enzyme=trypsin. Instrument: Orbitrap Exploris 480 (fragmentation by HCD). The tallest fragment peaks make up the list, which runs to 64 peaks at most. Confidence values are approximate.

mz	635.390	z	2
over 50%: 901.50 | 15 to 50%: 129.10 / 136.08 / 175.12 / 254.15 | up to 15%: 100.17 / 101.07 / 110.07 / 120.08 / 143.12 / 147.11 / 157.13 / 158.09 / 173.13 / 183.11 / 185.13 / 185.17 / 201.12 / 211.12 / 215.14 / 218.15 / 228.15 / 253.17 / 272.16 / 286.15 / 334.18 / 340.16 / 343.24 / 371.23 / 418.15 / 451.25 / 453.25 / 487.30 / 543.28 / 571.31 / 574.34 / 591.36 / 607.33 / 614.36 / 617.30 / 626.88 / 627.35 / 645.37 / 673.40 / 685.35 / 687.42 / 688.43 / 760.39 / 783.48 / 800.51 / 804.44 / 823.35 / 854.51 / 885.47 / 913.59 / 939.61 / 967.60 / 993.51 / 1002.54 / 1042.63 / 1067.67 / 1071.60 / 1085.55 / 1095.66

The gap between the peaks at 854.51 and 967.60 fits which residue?
The gap comes to 113.09. The residue that fits is leucine or isoleucine (L/I), residue mass 113.08.

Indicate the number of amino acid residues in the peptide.
A total of 11 residues.

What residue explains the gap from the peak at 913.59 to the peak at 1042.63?
The residue mass of glutamate (E) is 129.04, which matches the gap of 129.04.

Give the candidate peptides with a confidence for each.
AREIISLAIQR (confidence 99%)

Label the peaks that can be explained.
imm Q (101.07) | y1-NH3 (158.09) | y1 (175.12) | b2-NH3 (211.12) | b2 (228.15) | internal SLA-H2O (254.15) | internal SLA (272.16) | y2-NH3 (286.15) | b3-NH3 (340.16) | b4-NH3 (453.25) | y4 (487.30) | y10-NH3²⁺ (591.36) | precursor-NH3²⁺ (626.88) | y6 (687.42) | b7 (783.48) | y7 (800.51) | b8 (854.51) | y8 (913.59) | a9 (939.61) | b9 (967.60) | y9 (1042.63) | a10 (1067.67) | b10 (1095.66)
Looks chimeric with: LRIEDALNATR, 2+, precursor 636.36. Ions: y5 (574.34) | b5 (627.35) | y6 (645.37) | y7 (760.39)